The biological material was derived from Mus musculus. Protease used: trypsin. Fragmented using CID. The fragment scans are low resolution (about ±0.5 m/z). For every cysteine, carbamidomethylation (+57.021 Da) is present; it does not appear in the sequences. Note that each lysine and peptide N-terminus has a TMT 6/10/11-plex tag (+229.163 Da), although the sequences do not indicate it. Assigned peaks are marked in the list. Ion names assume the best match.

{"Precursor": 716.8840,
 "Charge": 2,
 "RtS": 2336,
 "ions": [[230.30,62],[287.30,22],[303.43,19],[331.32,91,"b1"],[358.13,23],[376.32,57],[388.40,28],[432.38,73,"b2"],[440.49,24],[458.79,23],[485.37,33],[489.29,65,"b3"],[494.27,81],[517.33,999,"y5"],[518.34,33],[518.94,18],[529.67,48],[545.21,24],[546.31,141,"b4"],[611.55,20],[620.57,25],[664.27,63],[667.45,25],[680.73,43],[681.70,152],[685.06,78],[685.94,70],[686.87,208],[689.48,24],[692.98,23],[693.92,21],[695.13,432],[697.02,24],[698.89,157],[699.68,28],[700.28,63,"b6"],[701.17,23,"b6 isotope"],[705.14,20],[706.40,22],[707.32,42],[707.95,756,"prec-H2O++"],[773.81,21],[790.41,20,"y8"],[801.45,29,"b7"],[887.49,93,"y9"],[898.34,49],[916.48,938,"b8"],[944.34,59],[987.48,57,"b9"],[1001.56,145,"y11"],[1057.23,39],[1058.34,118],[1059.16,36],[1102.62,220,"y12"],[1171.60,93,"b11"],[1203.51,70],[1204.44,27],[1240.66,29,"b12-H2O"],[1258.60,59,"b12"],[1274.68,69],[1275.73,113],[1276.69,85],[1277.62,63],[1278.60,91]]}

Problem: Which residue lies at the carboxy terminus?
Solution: R, arginine.

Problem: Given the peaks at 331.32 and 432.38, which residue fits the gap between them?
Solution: Subtraction gives 101.06, which matches the residue mass of threonine (T) (101.05).

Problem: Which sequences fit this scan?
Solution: TTGGPGTDAALSR (prob. 99%)

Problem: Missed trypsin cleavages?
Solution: None.

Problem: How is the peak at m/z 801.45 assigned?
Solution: The ion b7 accounts for m/z 801.45: the first 7 residues (TTGGPGT), charge 1+.

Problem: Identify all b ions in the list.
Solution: b1, b2, b3, b4, b6, b7, b8, b9, b11 and b12.

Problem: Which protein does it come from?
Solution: Dendrin (Ddn, Q80TS7), residues 337 to 349.